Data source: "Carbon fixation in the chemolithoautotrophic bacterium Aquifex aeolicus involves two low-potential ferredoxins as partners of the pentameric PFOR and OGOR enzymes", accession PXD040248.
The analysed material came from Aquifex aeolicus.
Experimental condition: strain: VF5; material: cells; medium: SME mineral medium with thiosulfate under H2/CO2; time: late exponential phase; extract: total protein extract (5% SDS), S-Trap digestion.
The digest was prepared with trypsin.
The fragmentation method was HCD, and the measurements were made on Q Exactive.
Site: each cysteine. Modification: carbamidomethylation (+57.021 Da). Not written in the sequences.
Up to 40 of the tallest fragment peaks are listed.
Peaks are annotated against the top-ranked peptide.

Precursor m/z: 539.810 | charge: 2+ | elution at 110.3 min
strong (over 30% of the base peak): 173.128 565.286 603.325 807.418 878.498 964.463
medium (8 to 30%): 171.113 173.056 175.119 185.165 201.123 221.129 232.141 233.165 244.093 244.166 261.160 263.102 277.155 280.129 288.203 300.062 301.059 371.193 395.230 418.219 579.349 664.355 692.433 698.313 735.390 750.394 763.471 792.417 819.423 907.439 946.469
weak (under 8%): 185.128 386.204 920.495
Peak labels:
395.230 → y3
579.349 → y5
692.433 → y6
763.471 → y7
878.498 → y8
201.123 → b2
277.155 → y2-NH3
173.128 → a2
371.193 → internal DALA
Top hit: TVDALALTFK
How sure: 0.99
Calculated monoisotopic mass: 1077.6070 Da
Intensity explained: 29%
Backbone bonds with an ion: 5 of 9
From protein: 6-carboxyhexanoate--CoA ligase (bioW, O67575)
Measured neutral mass: 1077.605 Da
Order taken from the database: T1-V2, A6-L7, T8-K10